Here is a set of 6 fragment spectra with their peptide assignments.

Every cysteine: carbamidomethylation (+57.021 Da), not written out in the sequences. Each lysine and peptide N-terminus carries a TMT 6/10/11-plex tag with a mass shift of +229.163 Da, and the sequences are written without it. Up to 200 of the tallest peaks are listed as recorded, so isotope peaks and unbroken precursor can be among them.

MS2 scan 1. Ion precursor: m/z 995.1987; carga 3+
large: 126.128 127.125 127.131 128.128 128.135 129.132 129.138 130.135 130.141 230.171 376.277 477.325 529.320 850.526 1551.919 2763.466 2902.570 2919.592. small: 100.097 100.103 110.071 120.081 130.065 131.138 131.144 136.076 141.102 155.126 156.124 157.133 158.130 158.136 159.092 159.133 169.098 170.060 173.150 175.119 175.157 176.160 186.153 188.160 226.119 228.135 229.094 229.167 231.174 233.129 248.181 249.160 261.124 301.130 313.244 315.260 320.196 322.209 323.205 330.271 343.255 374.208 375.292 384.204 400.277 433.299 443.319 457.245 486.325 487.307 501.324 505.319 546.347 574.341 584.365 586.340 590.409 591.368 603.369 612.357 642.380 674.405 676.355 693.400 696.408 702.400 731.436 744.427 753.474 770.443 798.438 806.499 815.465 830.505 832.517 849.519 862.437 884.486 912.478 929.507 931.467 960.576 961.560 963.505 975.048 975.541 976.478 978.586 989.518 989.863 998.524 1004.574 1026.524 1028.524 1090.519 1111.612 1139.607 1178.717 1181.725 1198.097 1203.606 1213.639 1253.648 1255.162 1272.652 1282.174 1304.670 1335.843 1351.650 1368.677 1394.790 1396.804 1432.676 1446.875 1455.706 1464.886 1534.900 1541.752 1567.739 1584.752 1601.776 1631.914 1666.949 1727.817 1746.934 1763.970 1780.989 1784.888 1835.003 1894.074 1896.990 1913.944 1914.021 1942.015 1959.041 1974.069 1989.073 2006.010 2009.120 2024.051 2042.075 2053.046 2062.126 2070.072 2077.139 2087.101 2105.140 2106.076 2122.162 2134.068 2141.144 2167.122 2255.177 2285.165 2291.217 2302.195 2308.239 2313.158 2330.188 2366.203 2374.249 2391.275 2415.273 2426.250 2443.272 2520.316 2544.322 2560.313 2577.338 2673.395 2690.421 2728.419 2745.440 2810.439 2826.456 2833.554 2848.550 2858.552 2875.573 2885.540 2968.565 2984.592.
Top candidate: LGEM[+15.9949]WNNLNDSEKQPYITK
Match probability: 0.99
Precursor error: +0.4 ppm | Protein: High mobility group protein B3 (HMGB3, O15347) | Position in protein: 127-145 | Organism: Homo sapiens
Assignments:
reporter 126.13
reporter 127.13
reporter 127.13
reporter 128.13
reporter 128.14
reporter 129.13
reporter 129.14
reporter 130.14
reporter 130.14
reporter 131.14
reporter 131.14
imm(Y) 136.08
imm(W) 159.09
whole tag 230.17
whole tag M+1 231.17
a1 315.26
b1 343.26
PYI internal 374.21
y1 376.28
b2 400.28
y2 477.33
a3 501.32
b3 529.32
SEK internal 574.34
y3 590.41
b4-CH4SO 612.36
b4 676.36
SEKQ internal 702.40
y4 753.47
b5-CH4SO 798.44
y5-H2O 832.52
y5 850.53
b5 862.44
b6-CH4SO 912.48
y6-H2O 960.58
y6-NH3 961.56
b6 976.48
y6 978.59
p-NH3+++ 989.52
b7-CH4SO 1026.52
b7 1090.52
b8-CH4SO 1139.61
b8 1203.61
b9-CH4SO 1253.65
b18++ 1304.67
y7 1335.84
b10-CH4SO 1368.68
b10 1432.68
y8-H2O 1446.88
b11-CH4SO 1455.71
y8 1464.89
y9-NH3 1534.90
y9 1551.92
b12-CH4SO 1584.75
y10 1666.95
y11-NH3 1763.97
y11 1780.99
y12 1894.07
b13-CH4SO 1942.02
b13 2006.01
b14-CH4SO 2070.07
y14-NH3 2105.14
a14 2106.08
y14 2122.16
b14 2134.07
b15-CH4SO 2167.12
y15-NH3 2291.22
y15 2308.24
b16-CH4SO 2330.19
y16-CH4SO 2391.28
b17-CH4SO 2443.27
y17-CH4SO 2520.32
b18-CH4SO 2544.32
y18-CH4SO 2577.34

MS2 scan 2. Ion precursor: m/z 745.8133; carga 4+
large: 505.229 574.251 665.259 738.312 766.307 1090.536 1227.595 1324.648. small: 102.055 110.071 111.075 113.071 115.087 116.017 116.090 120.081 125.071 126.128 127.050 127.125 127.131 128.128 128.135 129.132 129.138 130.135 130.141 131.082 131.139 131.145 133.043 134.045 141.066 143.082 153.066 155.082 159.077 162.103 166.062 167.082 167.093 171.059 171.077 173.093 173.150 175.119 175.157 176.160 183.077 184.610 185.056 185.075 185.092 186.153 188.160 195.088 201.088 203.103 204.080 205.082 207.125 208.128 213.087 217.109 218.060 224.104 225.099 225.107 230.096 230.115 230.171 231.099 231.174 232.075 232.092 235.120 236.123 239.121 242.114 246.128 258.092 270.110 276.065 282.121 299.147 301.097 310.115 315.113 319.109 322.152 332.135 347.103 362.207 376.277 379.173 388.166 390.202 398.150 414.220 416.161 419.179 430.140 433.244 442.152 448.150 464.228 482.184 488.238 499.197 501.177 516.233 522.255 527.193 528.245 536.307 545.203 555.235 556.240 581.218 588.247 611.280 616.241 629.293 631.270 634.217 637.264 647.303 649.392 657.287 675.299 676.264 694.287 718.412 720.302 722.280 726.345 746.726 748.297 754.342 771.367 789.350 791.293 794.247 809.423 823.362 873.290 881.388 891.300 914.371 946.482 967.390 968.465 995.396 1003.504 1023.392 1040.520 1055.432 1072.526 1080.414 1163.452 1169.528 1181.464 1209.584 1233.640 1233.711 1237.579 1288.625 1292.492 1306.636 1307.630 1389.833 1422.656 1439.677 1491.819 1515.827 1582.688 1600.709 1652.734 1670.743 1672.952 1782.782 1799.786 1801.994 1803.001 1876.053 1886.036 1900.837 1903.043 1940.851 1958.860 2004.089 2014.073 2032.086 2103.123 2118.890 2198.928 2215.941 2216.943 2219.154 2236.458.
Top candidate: CDCTPCGTEACDPHSGHCLCK
Match probability: 0.99
Precursor error: -0.8 ppm | Protein: Laminin subunit alpha-5 (LAMA5, O15230) | Position in protein: 2023-2043 | Organism: Homo sapiens
Assignments:
imm(E) 102.06
imm(H) 110.07
imm(H) M+1 111.08
reporter 126.13
reporter 127.13
reporter 127.13
reporter 128.13
reporter 128.14
reporter 129.13
reporter 129.14
reporter 130.14
reporter 130.14
GT-CO internal 131.08
reporter 131.14
reporter 131.15
imm(C(cam)) 133.04
imm(C(cam)) M+1 134.05
GT-H2O internal 141.07
GT internal 159.08
GH-CO internal 167.09
EA-CO internal 173.09
EA-H2O internal 183.08
DP-CO internal 185.09
GH internal 195.09
EA internal 201.09
TE-CO internal 203.10
AC-CO internal 204.08
PH-CO internal 207.13
PH-CO internal M+1 208.13
DP internal 213.09
CG internal 218.06
HS internal 225.10
PC-CO internal 230.10
whole tag 230.17
TE internal 231.10
whole tag M+1 231.17
AC internal 232.08
PH internal 235.12
PH internal M+1 236.12
PC internal 258.09
DC internal 276.07
HSG internal 282.12
CGT-H2O internal 301.10
PCG internal 315.11
CGT internal 319.11
PHS internal 322.15
ACD internal 347.10
a1 362.21
y1 376.28
PHSG internal 379.17
b1 390.20
TPCG internal 416.16
HSGH internal 419.18
SGHC internal 442.15
CGTE internal 448.15
b2 505.23
PHSGH internal 516.23
y2 536.31
PCGTE internal 545.20
PCGTEA internal 616.24
a3 637.26
y3 649.39
b3 665.26
PHSGHC internal 676.26
a4 738.31
b4-H2O 748.30
b4 766.31
y4 809.42
y5 946.48
a6 995.40
y6 1003.50
b6 1023.39
y7-H2O 1072.53
b7 1080.41
y7 1090.54
b8-H2O 1163.45
b8 1181.46
y8-H2O 1209.58
y8 1227.60
b9-H2O 1292.49
y9-H2O 1306.64
y9-H2O M+1 1307.63
y9 1324.65
y10-NH3 1422.66
y10 1439.68
y11-NH3 1582.69
y12-H2O 1652.73
y12 1670.74
y13 1799.79
y14 1900.84

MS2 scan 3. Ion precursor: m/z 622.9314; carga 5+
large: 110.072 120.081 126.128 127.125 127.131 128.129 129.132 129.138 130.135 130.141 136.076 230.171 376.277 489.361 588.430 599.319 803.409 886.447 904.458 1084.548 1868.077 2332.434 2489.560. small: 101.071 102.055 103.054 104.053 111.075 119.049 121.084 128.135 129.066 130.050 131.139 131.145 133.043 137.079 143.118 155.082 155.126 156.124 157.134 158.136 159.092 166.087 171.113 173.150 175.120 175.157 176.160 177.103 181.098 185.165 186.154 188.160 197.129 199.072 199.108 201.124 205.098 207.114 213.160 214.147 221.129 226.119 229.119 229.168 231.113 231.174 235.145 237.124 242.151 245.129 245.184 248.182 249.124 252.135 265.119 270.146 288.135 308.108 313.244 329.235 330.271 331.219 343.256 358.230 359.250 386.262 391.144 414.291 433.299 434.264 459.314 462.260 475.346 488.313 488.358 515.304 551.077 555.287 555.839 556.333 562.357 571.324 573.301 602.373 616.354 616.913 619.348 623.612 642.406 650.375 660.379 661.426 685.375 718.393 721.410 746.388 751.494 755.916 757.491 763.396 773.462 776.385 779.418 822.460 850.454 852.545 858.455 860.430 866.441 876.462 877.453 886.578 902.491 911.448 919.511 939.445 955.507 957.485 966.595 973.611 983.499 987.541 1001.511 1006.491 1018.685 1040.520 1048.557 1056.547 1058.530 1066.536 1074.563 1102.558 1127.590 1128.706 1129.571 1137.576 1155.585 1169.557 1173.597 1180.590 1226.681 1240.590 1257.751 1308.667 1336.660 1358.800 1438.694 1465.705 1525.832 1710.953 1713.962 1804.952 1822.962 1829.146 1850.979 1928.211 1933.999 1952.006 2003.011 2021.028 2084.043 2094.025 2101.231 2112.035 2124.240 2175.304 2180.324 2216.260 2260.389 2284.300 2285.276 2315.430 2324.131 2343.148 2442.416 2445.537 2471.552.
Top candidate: TMHFGTPTAYEKECFTYVLK
Match probability: 0.99
Precursor error: -0.6 ppm | Protein: Xaa-Pro aminopeptidase 1 (XPNPEP1, Q9NQW7) | Position in protein: 430-449 | Organism: Homo sapiens
Assignments:
imm(E) 102.06
imm(M) 104.05
imm(H) 110.07
imm(H) M+1 111.08
imm(F) 120.08
imm(F) M+1 121.08
reporter 126.13
reporter 127.13
reporter 127.13
reporter 128.13
reporter 128.14
reporter 129.13
reporter 129.14
reporter 130.14
reporter 130.14
reporter 131.14
reporter 131.15
imm(C(cam)) 133.04
imm(Y) 136.08
imm(Y) M+1 137.08
TP-CO internal 171.11
FG-CO internal 177.10
TP-H2O internal 181.10
VL-CO internal 185.17
TP internal 199.11
FG internal 205.10
VL internal 213.16
FT-CO internal 221.13
whole tag 230.17
FT-H2O internal 231.11
whole tag M+1 231.17
TY-CO internal 237.12
y2++ 245.18
FT internal 249.12
PTA-H2O internal 252.14
TY internal 265.12
PTA internal 270.15
CF internal 308.11
b1 331.22
y1-NH3 359.25
y1 376.28
a2 434.26
b2 462.26
y2 489.36
a3 571.32
y3 588.43
b3 599.32
EKE internal 616.35
YEK internal 650.38
a4 718.39
AYEK internal 721.41
b4 746.39
y4 751.49
EKEC internal 776.39
YEKE internal 779.42
b5 803.41
y5 852.55
a6 876.46
b6-H2O 886.45
b6 904.46
PTAYEK internal 919.51
b7-H2O 983.50
b7 1001.51
a8 1074.56
b8-H2O 1084.55
b8 1102.56
b9-H2O 1155.59
b9 1173.60
b16++ 1180.59
a10 1308.67
b10 1336.66
b11 1465.71
b12-H2O 1804.95
b12 1822.96
b13-H2O 1934.00
b13 1952.01
a14 2084.04
b14-H2O 2094.03
b14 2112.04

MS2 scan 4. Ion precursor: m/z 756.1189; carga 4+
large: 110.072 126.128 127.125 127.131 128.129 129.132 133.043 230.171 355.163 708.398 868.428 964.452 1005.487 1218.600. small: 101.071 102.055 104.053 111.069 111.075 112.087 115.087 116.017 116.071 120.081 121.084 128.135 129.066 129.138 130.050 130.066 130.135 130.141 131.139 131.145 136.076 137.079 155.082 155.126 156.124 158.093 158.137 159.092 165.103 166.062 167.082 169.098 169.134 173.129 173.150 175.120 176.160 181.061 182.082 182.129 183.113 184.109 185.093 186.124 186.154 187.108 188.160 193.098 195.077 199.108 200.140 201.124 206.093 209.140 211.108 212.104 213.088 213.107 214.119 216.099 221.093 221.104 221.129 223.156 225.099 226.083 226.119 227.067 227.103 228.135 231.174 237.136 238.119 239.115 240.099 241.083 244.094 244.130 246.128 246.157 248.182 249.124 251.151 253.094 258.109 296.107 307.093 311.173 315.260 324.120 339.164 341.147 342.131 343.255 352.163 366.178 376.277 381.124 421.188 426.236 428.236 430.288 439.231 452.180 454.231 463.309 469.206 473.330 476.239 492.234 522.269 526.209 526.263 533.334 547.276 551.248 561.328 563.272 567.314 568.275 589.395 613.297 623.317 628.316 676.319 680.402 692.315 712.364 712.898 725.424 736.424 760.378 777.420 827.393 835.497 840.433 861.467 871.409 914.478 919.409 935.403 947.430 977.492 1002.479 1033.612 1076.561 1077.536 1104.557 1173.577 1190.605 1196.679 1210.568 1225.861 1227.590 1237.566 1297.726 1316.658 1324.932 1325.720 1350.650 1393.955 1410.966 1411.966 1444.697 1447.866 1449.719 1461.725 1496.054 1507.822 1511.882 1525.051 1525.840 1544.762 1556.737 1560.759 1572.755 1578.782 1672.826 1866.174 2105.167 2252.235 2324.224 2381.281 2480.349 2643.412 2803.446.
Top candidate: ISMFCHVNPEQVICIHDVSSTYR
Match probability: 0.99
Precursor error: -1.5 ppm | Protein: CTP synthase 2 (CTPS2, Q9NRF8) | Position in protein: 230-252 | Organism: Homo sapiens
Assignments:
imm(Q) 101.07
imm(E) 102.06
imm(M) 104.05
imm(H) 110.07
imm(H) M+1 111.08
imm(R-NH3) 112.09
imm(F) 120.08
imm(F) M+1 121.08
reporter 126.13
reporter 127.13
reporter 127.13
reporter 128.13
reporter 128.14
reporter 129.13
reporter 129.14
reporter 130.14
reporter 130.14
reporter 131.14
reporter 131.15
imm(C(cam)) 133.04
imm(Y) 136.08
imm(Y) M+1 137.08
y1-NH3 158.09
VS-H2O internal 169.10
y1 175.12
NP-CO internal 184.11
VN-CO internal 186.12
VS internal 187.11
PE-CO internal 199.11
QV-CO internal 200.14
HV-CO internal 209.14
NP internal 212.10
NP internal M+1 213.11
VN internal 214.12
IH-CO internal 223.16
HD-CO internal 225.10
PE internal 227.10
QV internal 228.14
whole tag 230.17
whole tag M+1 231.17
HV internal 237.14
EQ-H2O internal 240.10
IH internal 251.15
HD internal 253.09
EQ internal 258.11
VNP internal 311.17
a1 315.26
NPE internal 341.15
b1 343.26
HDV internal 352.16
PEQ internal 355.16
IHD internal 366.18
b2 430.29
y3 439.23
PEQV internal 454.23
NPEQ internal 469.21
CIHD internal 526.21
y4 526.26
a3 533.33
b3 561.33
PEQVI internal 567.31
y5 613.30
a4 680.40
b4 708.40
y6 712.36
y7 827.39
a5 840.43
b5 868.43
y8-NH3 947.43
y8 964.45
a6 977.49
b6 1005.49
a7 1076.56
y9 1077.54
b7 1104.56
a8 1190.61
b8 1218.60
y10 1237.57
y11 1350.65
b10 1444.70
y12 1449.72
a11 1544.76
y13-NH3 1560.76
b11 1572.76

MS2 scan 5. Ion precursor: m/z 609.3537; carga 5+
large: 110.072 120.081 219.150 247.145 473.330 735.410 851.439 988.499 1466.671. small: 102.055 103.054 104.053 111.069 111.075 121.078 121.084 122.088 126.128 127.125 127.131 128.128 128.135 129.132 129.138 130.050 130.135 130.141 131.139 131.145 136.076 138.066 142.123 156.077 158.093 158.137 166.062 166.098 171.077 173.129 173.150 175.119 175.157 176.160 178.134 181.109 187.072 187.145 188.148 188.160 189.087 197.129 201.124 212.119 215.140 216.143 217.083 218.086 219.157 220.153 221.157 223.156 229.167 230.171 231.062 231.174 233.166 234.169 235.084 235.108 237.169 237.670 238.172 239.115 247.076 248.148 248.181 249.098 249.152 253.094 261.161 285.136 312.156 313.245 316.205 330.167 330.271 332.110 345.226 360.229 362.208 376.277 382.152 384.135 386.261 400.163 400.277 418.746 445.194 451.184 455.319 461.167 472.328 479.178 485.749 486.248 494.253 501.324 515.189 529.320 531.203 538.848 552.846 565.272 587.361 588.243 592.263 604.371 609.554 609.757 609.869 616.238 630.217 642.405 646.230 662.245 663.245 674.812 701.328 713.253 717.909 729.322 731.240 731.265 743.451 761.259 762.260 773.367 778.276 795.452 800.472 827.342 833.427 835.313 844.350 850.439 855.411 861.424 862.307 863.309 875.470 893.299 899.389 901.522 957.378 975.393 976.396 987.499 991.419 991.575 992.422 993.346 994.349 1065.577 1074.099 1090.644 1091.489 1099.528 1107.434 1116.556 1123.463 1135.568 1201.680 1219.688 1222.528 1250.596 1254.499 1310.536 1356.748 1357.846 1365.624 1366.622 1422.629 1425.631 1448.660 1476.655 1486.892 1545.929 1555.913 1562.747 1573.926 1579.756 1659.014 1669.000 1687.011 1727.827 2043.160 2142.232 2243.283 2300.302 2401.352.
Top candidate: LGELTGTVKESLHEVSKSDLGR
Match probability: 0.90
Precursor error: -0.3 ppm | Protein: Mitochondrial import inner membrane translocase subunit TIM44 (TIMM44, O43615) | Position in protein: 122-143 | Organism: Homo sapiens
Assignments:
imm(E) 102.06
imm(H) 110.07
imm(H) M+1 111.08
reporter 126.13
reporter 127.13
reporter 127.13
reporter 128.13
reporter 128.14
reporter 129.13
reporter 129.14
reporter 130.14
reporter 130.14
reporter 131.14
reporter 131.15
y1-NH3 158.09
y1 175.12
whole tag 230.17
whole tag M+1 231.17
y3 345.23
b2 400.28
a3 501.32
b3 529.32
b4 642.41
b5 743.45
b6 800.47
b7 901.52
y7 991.58
y8 1090.64
y9-H2O 1201.68
y9 1219.69
y10 1356.75
b9 1357.85
b10 1486.89
a11 1545.93
b11-H2O 1555.91
b11 1573.93
a12 1659.01
b12-H2O 1669.00
b12 1687.01
y14 2043.16
y15 2142.23
y16 2243.28
y17 2300.30
y18 2401.35

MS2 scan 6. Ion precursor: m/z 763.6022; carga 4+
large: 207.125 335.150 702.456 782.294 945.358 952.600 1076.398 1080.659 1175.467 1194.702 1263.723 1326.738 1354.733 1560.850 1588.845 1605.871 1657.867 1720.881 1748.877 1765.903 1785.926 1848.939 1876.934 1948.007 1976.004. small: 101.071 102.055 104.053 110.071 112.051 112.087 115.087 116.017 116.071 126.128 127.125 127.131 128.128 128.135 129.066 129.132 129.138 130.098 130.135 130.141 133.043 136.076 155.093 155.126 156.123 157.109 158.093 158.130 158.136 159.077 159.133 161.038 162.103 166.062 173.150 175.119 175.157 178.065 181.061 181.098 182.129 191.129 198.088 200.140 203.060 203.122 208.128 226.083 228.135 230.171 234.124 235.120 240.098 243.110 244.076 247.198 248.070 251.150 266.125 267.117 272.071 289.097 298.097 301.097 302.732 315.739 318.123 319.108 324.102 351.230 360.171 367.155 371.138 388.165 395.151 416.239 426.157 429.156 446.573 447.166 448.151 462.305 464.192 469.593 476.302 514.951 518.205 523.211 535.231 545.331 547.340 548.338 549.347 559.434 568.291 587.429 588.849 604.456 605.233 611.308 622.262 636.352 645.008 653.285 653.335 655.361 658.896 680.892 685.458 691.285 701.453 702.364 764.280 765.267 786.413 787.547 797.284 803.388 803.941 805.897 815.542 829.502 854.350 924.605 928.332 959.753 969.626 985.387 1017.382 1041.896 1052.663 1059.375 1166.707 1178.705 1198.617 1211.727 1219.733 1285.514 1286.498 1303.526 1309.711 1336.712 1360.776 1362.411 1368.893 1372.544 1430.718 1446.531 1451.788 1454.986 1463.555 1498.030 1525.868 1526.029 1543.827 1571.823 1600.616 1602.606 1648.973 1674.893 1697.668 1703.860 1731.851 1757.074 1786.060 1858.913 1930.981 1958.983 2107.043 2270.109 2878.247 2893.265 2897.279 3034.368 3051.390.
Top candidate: KDLHQNCPHCQVMYCSAECR
Match probability: 0.99
Precursor error: -0.3 ppm | Protein: Protein-lysine N-trimethyltransferase SMYD5 (SMYD5, Q6GMV2) | Position in protein: 105-124 | Organism: Homo sapiens
Assignments:
imm(Q) 101.07
imm(E) 102.06
imm(M) 104.05
imm(H) 110.07
imm(R-NH3) 112.09
reporter 126.13
reporter 127.13
reporter 127.13
reporter 128.13
reporter 128.14
reporter 129.13
reporter 129.14
reporter 130.14
reporter 130.14
imm(C(cam)) 133.04
imm(Y) 136.08
y1-H2O 157.11
y1-NH3 158.09
SA internal 159.08
y1 175.12
QV-CO internal 200.14
PH-CO internal 207.13
PH-CO internal M+1 208.13
QV internal 228.14
whole tag 230.17
PH internal 235.12
QN internal 243.11
CS internal 248.07
LH internal 251.15
HQ internal 266.13
CQ internal 289.10
HC internal 298.10
CSA-H2O internal 301.10
y2-NH3 318.12
CSA internal 319.11
YC internal 324.10
y2 335.15
CQV internal 388.17
CPH internal 395.15
HCQ internal 426.16
y3-NH3 447.17
CSAE internal 448.15
y3 464.19
y4-NH3 518.21
PHCQ internal 523.21
y4 535.23
a1 559.43
b1 587.43
b6-H2O++ 588.85
y5-NH3 605.23
y5 622.26
b2 702.46
y6-NH3 765.27
y6 782.29
b9-NH3++ 786.41
a3 787.55
b3 815.54
a4 924.61
y7-NH3 928.33
y7 945.36
b4 952.60
y16-NH3++ 1041.90
a5 1052.66
y8-NH3 1059.38
y8 1076.40
b5 1080.66
a6 1166.71
y9 1175.47
b6 1194.70
y10-H2O 1285.51
y10-NH3 1286.50
y10 1303.53
a7 1326.74
b7-H2O 1336.71
b7 1354.73
y11-NH3 1446.53
b8 1451.79
y11 1463.56
a9 1560.85
b9-NH3 1571.82
b9 1588.85
y12 1600.62
y13 1697.67
a10 1720.88
b10-NH3 1731.85
b10 1748.88
a11 1848.94
b11-H2O 1858.91
b11 1876.93
a12 1948.01
b12-NH3 1958.98
b12 1976.00
b13 2107.04
b14 2270.11
p 3051.39

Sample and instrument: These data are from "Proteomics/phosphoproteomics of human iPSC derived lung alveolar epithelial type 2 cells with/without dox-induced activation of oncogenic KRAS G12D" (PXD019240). The sample material stems from Homo sapiens. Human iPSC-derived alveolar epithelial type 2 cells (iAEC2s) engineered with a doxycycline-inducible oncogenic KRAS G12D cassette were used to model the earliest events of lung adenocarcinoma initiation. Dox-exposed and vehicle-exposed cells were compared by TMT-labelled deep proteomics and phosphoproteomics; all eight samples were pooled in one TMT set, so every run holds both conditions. Cleaved with trypsin. Measured on Q Exactive HF-X. Where isotope peaks gave a fragment's charge, it was converted to its singly charged m/z.